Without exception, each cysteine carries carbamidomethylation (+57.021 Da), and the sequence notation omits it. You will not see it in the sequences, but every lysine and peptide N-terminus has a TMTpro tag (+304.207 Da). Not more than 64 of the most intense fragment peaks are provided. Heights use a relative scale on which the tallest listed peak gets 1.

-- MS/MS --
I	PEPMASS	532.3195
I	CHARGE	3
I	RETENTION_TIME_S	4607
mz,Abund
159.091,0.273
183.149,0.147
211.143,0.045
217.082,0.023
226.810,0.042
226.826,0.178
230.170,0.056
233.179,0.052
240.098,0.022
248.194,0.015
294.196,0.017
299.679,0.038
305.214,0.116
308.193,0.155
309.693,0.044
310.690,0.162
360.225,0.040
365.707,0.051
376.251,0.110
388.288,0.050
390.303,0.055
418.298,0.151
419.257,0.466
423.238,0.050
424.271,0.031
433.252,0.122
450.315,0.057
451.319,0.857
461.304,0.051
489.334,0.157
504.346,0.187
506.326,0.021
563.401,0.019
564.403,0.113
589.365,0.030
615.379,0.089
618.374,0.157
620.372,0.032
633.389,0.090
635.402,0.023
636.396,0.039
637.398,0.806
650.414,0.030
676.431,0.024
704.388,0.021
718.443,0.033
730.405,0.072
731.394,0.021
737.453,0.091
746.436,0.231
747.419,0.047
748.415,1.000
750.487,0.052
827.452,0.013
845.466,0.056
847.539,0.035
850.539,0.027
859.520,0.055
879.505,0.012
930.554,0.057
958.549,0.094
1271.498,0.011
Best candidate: NLTDPLWK 99%
Modified residues: only the fixed ones
Calculated monoisotopic mass: 1593.9376 Da
Error: -0.6 ppm
Intensity explained: 65%
Bonds covered: 6 of 7
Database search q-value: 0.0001
Species: Bdellovibrio bacteriovorus
Neutral mass: 1593.937 Da
Order taken from the database: L2-T3
Assigned peaks:
159.091,imm. W
183.149,int(PL-28)
211.143,int(PL)
217.082,int(TD)
305.214,intact tag
310.690,y(2)-17^2
419.257,b(1)
424.271,y(4)^2
451.319,y(1)
504.346,a(2)
615.379,b(3)-18
620.372,y(2)-17
633.389,b(3)
637.398,y(2)
730.405,b(4)-18
731.394,b(4)-17
748.415,b(4)
750.487,y(3)
827.452,b(5)-18
845.466,b(5)
847.539,y(4)
930.554,a(6)
958.549,b(6)

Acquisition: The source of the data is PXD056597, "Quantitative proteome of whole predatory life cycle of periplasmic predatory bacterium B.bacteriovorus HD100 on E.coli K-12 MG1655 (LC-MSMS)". The specimen is from Bdellovibrio bacteriovorus HD100. Sample conditions: strain: HD100 and K-12 MG1655; material: cell pellet; genotype: wild type; medium: Ca/HEPES buffer. Enzyme used for proteolysis: trypsin. Acquisition instrument: Orbitrap Fusion Lumos.